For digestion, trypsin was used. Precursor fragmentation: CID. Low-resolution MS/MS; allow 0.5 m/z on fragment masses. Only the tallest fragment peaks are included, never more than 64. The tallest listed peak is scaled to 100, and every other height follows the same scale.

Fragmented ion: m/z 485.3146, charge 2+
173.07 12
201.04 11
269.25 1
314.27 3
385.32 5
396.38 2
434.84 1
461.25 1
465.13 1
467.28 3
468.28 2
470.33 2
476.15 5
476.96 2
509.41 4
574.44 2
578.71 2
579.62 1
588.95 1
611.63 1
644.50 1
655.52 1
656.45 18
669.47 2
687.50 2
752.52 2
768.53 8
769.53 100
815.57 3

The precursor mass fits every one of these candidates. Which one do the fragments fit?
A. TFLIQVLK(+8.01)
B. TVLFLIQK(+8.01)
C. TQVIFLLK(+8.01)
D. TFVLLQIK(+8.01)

Option: B; peptide: TVLFLIQK(+8.01). Compare the matched b and y ions: 2 for A, 12 for B, 3 for C and 6 for D.

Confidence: 99%
Peak annotations: 173.07: a2 | 201.04: b2 | 314.27: b3 | 385.32: y6²⁺ | 509.41: y4 | 574.44: b5 | 656.45: y5 | 687.50: b6 | 769.53: y6 | 815.57: b7